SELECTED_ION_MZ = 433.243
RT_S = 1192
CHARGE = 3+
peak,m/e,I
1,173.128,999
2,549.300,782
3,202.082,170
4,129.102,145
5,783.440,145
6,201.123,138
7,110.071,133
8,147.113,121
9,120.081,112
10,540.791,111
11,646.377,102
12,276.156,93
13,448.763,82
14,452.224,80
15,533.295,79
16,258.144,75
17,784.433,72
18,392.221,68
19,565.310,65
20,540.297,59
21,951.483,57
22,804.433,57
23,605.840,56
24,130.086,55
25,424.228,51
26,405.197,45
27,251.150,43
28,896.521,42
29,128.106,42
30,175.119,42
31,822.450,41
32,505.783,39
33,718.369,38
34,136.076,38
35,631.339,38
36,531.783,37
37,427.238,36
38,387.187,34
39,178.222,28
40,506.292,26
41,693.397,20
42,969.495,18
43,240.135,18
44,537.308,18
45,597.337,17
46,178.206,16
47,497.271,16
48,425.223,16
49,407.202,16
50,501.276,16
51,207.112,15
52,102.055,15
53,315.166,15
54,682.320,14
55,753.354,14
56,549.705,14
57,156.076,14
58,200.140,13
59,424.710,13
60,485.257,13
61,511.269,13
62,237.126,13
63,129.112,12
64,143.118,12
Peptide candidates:
- SLSNLHLKEEK	99%
Formula: C56H96N16O19
Monoisotopic mass: 1296.7038 Da
Share of listed intensity explained: 80%
Bond coverage: 10 of 10
Observed mass: 1296.707 Da
Cleavage: one end was not made by the enzyme
What each peak is:
- 102.055: immonium E
- 110.071: immonium H
- 129.102: y(1)-H2O
- 130.086: y(1)-NH3
- 147.113: y(1)
- 173.128: a(2)
- 201.123: b(2)
- 202.082: SN internal
- 251.150: LH internal
- 258.144: y(2)-H2O
- 276.156: y(2)
- 315.166: LSN internal
- 387.187: y(3)-H2O
- 392.221: y(6)^2+
- 405.197: y(3)
- 427.238: prec-H2O^3+
- 448.763: y(7)^2+
- 452.224: SNLH internal
- 497.271: b(5)-H2O
- 505.783: y(8)^2+
- 506.292: y(8)^2+ iso1
- 533.295: y(4)
- 540.297: y(9)-H2O^2+
- 540.791: y(9)-NH3^2+
- 549.300: y(9)^2+
- 597.337: y(10)-NH3^2+
- 605.840: y(10)^2+
- 646.377: y(5)
- 783.440: y(6)
- 784.433: y(6) iso1
- 896.521: y(7)

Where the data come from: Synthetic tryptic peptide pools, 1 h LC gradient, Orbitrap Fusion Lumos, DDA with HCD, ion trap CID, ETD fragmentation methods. Sample conditions: run type: standard; material: synthetic tryptic peptide pool. Fragment ions were generated by HCD. No biological sample was used; the peptides were synthesised.